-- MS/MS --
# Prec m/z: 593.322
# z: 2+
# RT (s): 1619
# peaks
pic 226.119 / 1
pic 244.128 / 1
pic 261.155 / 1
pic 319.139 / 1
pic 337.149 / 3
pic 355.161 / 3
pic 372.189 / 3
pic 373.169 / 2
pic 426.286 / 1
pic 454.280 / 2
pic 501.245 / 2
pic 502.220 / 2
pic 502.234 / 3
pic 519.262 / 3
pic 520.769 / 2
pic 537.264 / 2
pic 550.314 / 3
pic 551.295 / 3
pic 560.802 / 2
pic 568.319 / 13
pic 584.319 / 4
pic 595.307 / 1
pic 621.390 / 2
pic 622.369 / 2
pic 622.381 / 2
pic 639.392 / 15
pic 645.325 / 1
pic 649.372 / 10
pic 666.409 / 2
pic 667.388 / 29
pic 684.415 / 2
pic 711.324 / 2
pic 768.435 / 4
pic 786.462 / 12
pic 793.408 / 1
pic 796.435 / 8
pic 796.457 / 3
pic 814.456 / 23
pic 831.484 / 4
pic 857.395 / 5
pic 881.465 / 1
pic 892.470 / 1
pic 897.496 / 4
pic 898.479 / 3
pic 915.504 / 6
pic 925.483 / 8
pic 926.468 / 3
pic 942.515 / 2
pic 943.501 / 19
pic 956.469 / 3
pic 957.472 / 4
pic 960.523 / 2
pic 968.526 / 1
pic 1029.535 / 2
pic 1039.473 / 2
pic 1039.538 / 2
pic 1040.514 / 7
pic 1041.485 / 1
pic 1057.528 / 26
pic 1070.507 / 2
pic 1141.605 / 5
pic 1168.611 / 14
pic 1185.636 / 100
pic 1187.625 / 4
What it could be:
1. RPTVNVFE[Dehydrated]NK | fair
Ion assignments:
ion	m/z
y2-17	244.13
y2	261.16
y3-17	355.16
y3	372.19
b4	454.28
y4-18	501.25
y4-17	502.23
y4	519.26
b5-18	550.31
b5-17	551.30
b5	568.32
p-18^2+	584.32
a6	639.39
b6-18	649.37
b6	667.39
a7	786.46
b7-18	796.46
b7	814.46
a8	897.50
b8	925.48
y9	1029.54
b9	1039.54
p	1185.64

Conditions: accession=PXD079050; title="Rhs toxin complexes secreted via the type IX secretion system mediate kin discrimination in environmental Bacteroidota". The sample was obtained from Chryseobacterium nematophagum. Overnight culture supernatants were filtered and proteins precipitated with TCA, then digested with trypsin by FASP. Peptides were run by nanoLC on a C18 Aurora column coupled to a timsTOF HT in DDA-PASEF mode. Experimental condition: material: culture supernatant (secreted proteins); genotype: wild type; time: overnight culture; extract: TCA precipitation. Protein cleavage by trypsin. Recorded on timsTOF HT.